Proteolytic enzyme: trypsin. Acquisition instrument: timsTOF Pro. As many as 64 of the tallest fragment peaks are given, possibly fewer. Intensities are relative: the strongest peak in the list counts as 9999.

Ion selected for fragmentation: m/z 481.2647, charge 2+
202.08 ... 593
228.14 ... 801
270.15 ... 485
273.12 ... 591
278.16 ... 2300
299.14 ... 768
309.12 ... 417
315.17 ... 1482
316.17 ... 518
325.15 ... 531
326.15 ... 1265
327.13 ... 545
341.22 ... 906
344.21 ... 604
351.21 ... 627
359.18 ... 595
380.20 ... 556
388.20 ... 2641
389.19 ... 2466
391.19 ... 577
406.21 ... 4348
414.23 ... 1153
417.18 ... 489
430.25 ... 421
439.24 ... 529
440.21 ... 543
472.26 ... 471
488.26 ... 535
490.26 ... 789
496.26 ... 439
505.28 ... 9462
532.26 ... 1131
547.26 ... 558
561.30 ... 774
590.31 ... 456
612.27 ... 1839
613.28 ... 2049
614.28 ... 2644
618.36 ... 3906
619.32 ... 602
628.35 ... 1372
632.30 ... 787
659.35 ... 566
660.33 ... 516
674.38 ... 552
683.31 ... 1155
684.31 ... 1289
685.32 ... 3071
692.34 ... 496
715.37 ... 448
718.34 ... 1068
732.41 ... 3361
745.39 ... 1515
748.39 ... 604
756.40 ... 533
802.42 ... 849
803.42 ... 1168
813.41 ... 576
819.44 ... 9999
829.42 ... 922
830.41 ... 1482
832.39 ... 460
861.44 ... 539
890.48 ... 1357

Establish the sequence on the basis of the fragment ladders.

Precursor m/z 481.2647 at 2+ works out to 960.515 Da neutral mass.

Here is the y series, read from the C-terminus and starting from water plus a proton (19.018):
y2 278.16: +259.14 = a gap that could be K + M
y3 406.21: +128.05 = Q
y4 505.28: +99.07 = V
y5 618.36: +113.08 = L/I
y6 732.41: +114.05 = N
y7 819.44: +87.03 = S
y8 890.48: +71.04 = A
Last y -> MH+ (whole peptide): 71.04 = A

Combined: AASNLVQ[259.14 Da]. These steps give only the mass of each gap. Any L could be I.

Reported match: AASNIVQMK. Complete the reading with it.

259.14: MK, 259.135 by calculation
Whole peptide: calculated 960.506 Da, measured 960.515.

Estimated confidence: 0.99
Marked peaks: 202.08 internal SN, 228.14 internal NI, 278.16 y2, 315.17 internal SNI, 326.15 b4-H2O, 327.13 b4-NH3, 359.18 internal VQM, 388.20 y3-H2O, 389.19 y3-NH3, 406.21 y3, 414.23 internal SNIV, 440.21 b5-NH3, 472.26 internal IVQM, 488.26 y4-NH3, 505.28 y4, 618.36 y5, 732.41 y6, 802.42 y7-NH3, 819.44 y7, 890.48 y8